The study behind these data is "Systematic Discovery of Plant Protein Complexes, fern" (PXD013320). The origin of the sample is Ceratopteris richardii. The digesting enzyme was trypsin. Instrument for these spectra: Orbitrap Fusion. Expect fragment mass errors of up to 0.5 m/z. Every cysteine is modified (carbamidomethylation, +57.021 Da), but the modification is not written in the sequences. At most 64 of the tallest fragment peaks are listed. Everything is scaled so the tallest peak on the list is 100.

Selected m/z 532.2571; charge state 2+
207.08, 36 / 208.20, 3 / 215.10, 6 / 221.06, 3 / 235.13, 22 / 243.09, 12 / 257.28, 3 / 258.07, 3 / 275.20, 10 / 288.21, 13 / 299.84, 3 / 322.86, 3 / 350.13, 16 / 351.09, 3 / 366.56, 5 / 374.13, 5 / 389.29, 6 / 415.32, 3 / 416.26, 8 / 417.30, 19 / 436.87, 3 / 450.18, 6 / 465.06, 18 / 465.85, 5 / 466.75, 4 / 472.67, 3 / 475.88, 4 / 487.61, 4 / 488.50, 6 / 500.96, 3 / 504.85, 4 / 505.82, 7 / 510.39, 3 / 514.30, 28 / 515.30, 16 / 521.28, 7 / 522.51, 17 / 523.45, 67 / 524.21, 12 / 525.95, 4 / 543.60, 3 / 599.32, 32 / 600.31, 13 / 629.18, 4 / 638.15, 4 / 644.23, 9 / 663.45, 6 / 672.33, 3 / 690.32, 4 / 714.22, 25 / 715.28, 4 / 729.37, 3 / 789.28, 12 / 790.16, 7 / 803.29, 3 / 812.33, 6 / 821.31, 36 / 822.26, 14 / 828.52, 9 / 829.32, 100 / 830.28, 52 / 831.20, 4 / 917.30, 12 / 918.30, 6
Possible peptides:
#1 SFDDPQVQK, probability 99%
Mods: none | Formula: C46H70N12O17 | Precursor mass error: +1.4 ppm | Share of listed intensity explained: 59% | Bond coverage: 6 of 8 | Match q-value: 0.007 | Protein match: Uncharacterized protein (KP509_08G030000, A0A8T2UF86) | Protein's organism: Ceratopteris richardii
Assignments:
* 275.20 = y2+
* 374.13 = y3+
* 599.32 = y5+
* 714.22 = y6+
* 829.32 = y7+
* 235.13 = b2+
* 350.13 = b3+
* 465.06 = b4+
* 690.32 = b6+
* 789.28 = b7+
* 917.30 = b8+
* 258.07 = y2-NH3+
* 812.33 = y7-NH3+
* 207.08 = a2+
* 523.45 = prec-H2O++
* 351.09 = b3+ 13C
* 600.31 = y5+ 13C
* 715.28 = y6+ 13C
* 790.16 = b7+ 13C
* 830.28 = y7+ 13C
* 918.30 = b8+ 13C